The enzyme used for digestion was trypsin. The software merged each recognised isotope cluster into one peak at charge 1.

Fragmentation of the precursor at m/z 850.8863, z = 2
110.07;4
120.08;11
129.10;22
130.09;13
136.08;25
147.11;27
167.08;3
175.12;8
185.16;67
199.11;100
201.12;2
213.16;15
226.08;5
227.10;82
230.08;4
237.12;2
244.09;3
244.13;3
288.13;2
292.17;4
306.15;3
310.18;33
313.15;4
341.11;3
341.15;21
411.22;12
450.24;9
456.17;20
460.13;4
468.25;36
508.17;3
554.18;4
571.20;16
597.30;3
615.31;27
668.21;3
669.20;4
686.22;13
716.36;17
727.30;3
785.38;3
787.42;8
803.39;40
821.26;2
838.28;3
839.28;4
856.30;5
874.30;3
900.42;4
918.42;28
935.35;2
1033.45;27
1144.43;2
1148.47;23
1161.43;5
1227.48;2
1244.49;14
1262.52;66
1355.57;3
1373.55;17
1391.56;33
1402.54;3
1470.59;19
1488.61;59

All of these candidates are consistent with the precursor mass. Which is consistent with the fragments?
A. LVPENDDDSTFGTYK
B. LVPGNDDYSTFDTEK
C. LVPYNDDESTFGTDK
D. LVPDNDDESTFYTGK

Answer: A (LVPENDDDSTFGTYK). Count of matched b and y ions: 14 for A, 4 for B, 5 for C and 8 for D.

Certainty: very high
Fragment assignments: y1 147.11, y2 310.18, y3 411.22, y4 468.25, y5 615.31, y6 716.36, y7 803.39, y8 918.42, y9 1033.45, y10 1148.47, y11 1262.52, y12 1391.56, y13 1488.61, b2 213.16, y1-H2O 129.10, y1-NH3 130.09, y2-H2O 292.17, y4-H2O 450.24, y5-H2O 597.30, y7-H2O 785.38, y8-H2O 900.42, y12-H2O 1373.55, y13-H2O 1470.59, a2 185.16, internal-PE-CO 199.11, internal-EN-H2O 226.08, internal-PE 227.10, internal-ND 230.08, internal-EN 244.09, internal-TFG-H2O 288.13, internal-TFG 306.15, internal-PEN 341.15, internal-PEND 456.17, internal-NDDD 460.13, internal-PENDD 571.20, internal-PENDDD 686.22, Imm-F 120.08, Imm-Y 136.08